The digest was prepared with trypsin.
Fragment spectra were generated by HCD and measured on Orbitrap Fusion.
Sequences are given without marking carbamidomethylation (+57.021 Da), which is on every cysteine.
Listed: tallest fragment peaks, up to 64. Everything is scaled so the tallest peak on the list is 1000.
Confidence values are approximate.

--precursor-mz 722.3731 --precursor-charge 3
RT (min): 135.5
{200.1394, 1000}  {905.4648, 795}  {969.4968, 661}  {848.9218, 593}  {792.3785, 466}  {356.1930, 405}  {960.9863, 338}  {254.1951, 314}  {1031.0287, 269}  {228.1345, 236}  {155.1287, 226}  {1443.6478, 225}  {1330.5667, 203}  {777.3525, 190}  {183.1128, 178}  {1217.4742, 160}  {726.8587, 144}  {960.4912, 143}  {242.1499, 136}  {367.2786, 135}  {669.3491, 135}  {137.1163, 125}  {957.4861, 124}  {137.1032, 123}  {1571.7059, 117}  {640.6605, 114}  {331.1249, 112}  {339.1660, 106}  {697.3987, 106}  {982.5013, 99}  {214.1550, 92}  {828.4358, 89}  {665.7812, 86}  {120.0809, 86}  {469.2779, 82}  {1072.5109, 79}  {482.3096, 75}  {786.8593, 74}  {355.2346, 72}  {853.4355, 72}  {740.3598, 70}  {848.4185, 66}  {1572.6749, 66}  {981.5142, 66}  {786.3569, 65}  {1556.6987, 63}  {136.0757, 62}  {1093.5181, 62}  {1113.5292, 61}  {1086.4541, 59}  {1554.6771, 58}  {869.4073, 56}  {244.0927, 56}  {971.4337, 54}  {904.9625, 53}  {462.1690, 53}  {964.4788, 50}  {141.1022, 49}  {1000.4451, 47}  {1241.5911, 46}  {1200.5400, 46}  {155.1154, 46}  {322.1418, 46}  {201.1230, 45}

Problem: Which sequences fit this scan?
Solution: NLQLLMDR(+10)VDEMSQDIVK(+8) (prob. 99%)

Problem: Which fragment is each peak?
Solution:
  155.1287 y1 +K(+8)
  254.1951 y2 +V
  367.2786 y3 +I
  482.3096 y4 +D
  697.3987 y6 +SQ
  957.4861 y8 +EM
  1072.5109 y9 +D
  726.8587 y12++ +DR(+10)V
  792.3785 y13++ +M
  848.9218 y14++ +L
  905.4648 y15++ +L
  969.4968 y16++ +Q
  228.1345 b2 +NL
  356.1930 b3 +Q
  469.2779 b4 +L
  828.4358 b7 +LMD
  669.3491 b11++
  137.1163 y1-H2O
  960.4912 y16-H2O++
  960.9863 y16-NH3++
  339.1660 b3-NH3
  200.1394 a2
  214.1550 int LQ-CO
  242.1499 int LQ
  244.0927 int QD
  331.1249 int SQD
  355.2346 int LQL
  462.1690 int MSQD

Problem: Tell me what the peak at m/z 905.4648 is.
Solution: m/z 905.4648 corresponds to y15++, i.e. the last 15 residues (LLMDRVDEMSQDIVK), charge 2+.

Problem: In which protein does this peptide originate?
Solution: Eukaryotic translation initiation factor 3 subunit H (EIF3H, O15372), residues 242 to 259.